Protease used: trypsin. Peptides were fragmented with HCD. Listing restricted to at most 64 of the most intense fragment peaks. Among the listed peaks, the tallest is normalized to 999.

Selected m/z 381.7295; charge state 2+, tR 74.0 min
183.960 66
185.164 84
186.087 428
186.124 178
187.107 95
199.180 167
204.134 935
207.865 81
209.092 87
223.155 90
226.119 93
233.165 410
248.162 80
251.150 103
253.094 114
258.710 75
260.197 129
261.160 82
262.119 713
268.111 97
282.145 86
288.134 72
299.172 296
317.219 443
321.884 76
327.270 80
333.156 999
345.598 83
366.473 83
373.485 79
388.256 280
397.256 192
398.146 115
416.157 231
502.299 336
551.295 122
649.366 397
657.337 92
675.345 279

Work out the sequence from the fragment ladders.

Taking the precursor at m/z 381.7295 with its charge of 2+, we get a neutral mass of 761.444 Da.

y fragments, read from the C-terminus, starting with one water and one proton (19.018):
y2 204.134: +185.116 = maybe G + K; order not shown
y3 317.219: +113.085 = L/I
y4 388.256: +71.037 = A
y5 502.299: +114.043 = N
y6 649.366: +147.067 = F
Intact peptide (MH+) less the final y ion: 113.09 = L/I

These singly charged ions give only part of the sequence: LFNAL<185.116>. L stands for leucine or isoleucine, which have the same mass.

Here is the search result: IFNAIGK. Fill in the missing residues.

185.116 Da is GK, whose residues add up to 185.116.
Total: 761.444 Da calculated, 761.444 Da from the precursor.

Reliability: confident, 99%
Annotation:
y2-H2O 186.124
y2-NH3 187.107
y2 204.134
a2 233.165
b2 261.160
internal NAI 299.172
y3 317.219
internal FNA 333.156
y4 388.256
y5 502.299
y6 649.366